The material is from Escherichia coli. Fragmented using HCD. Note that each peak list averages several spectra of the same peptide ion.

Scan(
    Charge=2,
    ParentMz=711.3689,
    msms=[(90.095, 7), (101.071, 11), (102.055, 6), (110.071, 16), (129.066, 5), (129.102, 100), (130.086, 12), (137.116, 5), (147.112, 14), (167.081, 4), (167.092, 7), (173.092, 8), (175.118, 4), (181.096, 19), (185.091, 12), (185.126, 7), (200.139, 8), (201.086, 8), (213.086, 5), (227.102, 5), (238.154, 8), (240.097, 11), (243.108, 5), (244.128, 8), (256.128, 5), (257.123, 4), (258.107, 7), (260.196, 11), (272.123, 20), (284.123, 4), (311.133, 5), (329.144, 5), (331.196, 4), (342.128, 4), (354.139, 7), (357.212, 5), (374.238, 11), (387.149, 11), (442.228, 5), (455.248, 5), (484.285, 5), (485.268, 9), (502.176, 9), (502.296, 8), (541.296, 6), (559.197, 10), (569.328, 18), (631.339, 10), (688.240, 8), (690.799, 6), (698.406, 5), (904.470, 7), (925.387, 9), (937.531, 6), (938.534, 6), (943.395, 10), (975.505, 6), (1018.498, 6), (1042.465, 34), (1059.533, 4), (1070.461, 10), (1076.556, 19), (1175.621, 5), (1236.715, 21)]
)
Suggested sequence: M(ox)VVTASSVEQNLK 0.99
Mods: oxidation on M1
Elemental formula: C59H104N16O22S
Intensity explained: 38%
Cleavages seen: 9 of 12
Protein match: Colicin I receptor (cirA, P17315)
Organism: Escherichia coli
Order not shown by the fragments: M1-V2, S6-V8
Interpreted peaks:
147.112,y1
260.196,y2
374.238,y3
502.296,y4
631.339,y5
904.470,y8
975.505,y9
1076.556,y10
1175.621,y11
129.102,y1-18
130.086,y1-17
357.212,y3-17
484.285,y4-18
485.268,y4-17
1059.533,y10-17
541.296,b6-64
101.071,imm(Q)
102.055,imm(E)